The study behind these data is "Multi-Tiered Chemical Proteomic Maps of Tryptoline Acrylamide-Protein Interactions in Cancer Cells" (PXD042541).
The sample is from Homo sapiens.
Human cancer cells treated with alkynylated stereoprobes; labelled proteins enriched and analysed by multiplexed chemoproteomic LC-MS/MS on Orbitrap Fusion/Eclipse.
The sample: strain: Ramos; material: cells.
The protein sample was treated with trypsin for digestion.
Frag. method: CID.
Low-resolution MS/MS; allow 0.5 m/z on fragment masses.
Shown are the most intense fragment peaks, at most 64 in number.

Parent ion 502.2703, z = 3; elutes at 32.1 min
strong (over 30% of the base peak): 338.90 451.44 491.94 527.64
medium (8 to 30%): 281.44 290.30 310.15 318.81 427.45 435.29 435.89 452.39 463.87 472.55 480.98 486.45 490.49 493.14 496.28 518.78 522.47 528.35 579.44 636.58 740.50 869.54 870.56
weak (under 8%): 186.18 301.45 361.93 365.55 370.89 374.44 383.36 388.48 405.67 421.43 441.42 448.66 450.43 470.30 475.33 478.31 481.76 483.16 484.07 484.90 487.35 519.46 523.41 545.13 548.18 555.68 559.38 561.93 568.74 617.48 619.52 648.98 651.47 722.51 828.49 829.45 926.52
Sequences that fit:
  AHWTPFEGQK(tmtpro) - 99%
Calculated mass: 1503.7795 Da; Precursor mass error: +6.3 ppm; Explained intensity: 52%; Bond coverage: 6 of 9; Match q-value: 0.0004; Source protein: Multifunctional protein CAD (CAD, P27708); Position in protein: 1769-1778; Observed mass: 1503.789 Da; Stretches of unproven order: A1-H2, W3-T4, P5-F6
Marked peaks: y_1 451.44 | b_9^2 527.64 | b_4 496.28 | b_7 869.54 | y_3^2 318.81 | b_8^2 463.87 | b_7^2 435.29 | y_2^2 290.30 | y_1 iso1 452.39 | b_6 740.50 | b_9-H2O^2 518.78 | y_3 636.58 | b_7 iso1 870.56 | y_2 579.44 | y_8^2 648.98 | y_4^2 383.36 | b_8 926.52 | b_6-H2O 722.51 | b_4-H2O 478.31 | y_3-NH3 619.52 | b_6^2 370.89